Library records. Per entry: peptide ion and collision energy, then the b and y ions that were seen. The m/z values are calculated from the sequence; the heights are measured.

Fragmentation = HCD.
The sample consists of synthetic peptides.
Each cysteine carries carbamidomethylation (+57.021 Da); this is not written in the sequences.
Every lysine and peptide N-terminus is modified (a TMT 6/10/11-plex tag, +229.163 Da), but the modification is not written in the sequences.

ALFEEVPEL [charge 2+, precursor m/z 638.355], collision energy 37
261.145;600 [y2+]
301.207;1100 [b1+]
358.197;4899 [y3+]
414.291;1500 [b2+]
561.360;1600 [b3+]
690.402;2700 [b4+]
819.445;9999 [b5+]
918.513;1800 [b6+]

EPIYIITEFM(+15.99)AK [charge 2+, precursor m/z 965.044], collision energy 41
359.213;9999 [b1+]
376.276;3401 [y1+]
447.313;2800 [y2+]
456.266;3100 [b2+]
569.350;4099 [b3+]
594.348;200 [y3+]
732.413;6601 [b4+]
741.417;200 [y4+]
845.497;3701 [b5+]
870.459;100 [y5+]
958.581;1500 [b6+]
971.507;200 [y6+]
1059.629;800 [b7+]
1084.591;100 [y7+]
1188.671;600 [b8+]
1335.740;200 [b9+]

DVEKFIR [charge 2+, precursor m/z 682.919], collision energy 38
175.119;8700 [y1+]
288.203;1000 [y2+]
345.197;5698 [b1+]
396.768;1999 [y4++]
435.271;1200 [y3+]
444.266;1400 [b2+]
461.290;300 [y5++]
465.787;1400 [b4++]
510.824;9999 [y6++]
539.321;3899 [b5++]
573.308;3100 [b3+]
595.863;3300 [b6++]
792.529;2199 [y4+]
930.566;1000 [b4+]
1020.640;3300 [y6+]
1077.635;1000 [b5+]

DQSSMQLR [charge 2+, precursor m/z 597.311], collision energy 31
175.119;9398 [y1+]
288.203;900 [y2+]
345.197;5698 [b1+]
416.262;600 [y3+]
473.256;1700 [b2+]
547.302;700 [y4+]
560.288;1600 [b3+]
634.334;1000 [y5+]
647.320;5297 [b4+]
721.366;1899 [y6+]
778.360;5297 [b5+]
849.425;7499 [y7+]
906.419;9999 [b6+]
1019.503;5097 [b7+]

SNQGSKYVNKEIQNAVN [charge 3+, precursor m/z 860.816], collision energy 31
232.129;1539 [y2+]
317.202;2307 [b1+]
431.245;1539 [b2+]
530.811;4615 [b6++]
559.304;2307 [b3+]
612.343;6154 [b7++]
661.877;7689 [b8++]
679.385;9999 [y10++]
718.899;3077 [b9++]
939.546;1539 [y12++]
962.049;5384 [b11++]
1018.591;3845 [b12++]
1082.620;3077 [b13++]
1175.160;1539 [b15++]

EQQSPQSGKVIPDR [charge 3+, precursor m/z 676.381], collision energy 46
175.119;9999 [y1+]
290.146;300 [y2+]
359.213;3899 [b1+]
387.199;3601 [y3+]
487.271;3000 [b2+]
500.283;1000 [y4+]
507.319;100 [y7++]
550.835;200 [y8++]
599.351;500 [y5+]
615.330;2800 [b3+]
663.391;500 [y10++]
702.362;2199 [b4+]
706.907;200 [y11++]
714.896;900 [b9++]
764.430;300 [b10++]
927.012;100 [b13++]
927.473;400 [b6+]
1013.630;200 [y7+]
1014.505;100 [b7+]
1071.527;200 [b8+]
1100.662;200 [y8+]
1325.774;400 [y10+]
1412.806;100 [y11+]

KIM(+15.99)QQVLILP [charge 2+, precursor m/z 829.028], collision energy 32
116.071;500 [y1+]
229.155;500 [y2+]
552.336;1899 [b5++]
587.428;100 [b1+]
601.870;5097 [b6++]
658.412;9999 [b7++]
700.512;100 [b2+]
714.954;5200 [b8++]
771.496;900 [b9++]
1202.733;100 [b6+]
1315.817;200 [b7+]
1428.901;200 [b8+]

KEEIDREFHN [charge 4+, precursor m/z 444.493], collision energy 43
133.061;8588 [y1+]
270.120;1666 [y2+]
294.218;1922 [b1++]
358.739;5385 [b2++]
410.580;9999 [b6+++]
417.188;256 [y3+]
423.260;9359 [b3++]
453.594;5639 [b7+++]
479.802;2179 [b4++]
502.617;1794 [b8+++]
537.316;9486 [b5++]
587.428;384 [b1+]
679.888;513 [b7++]
753.422;384 [b8++]
845.513;384 [b3+]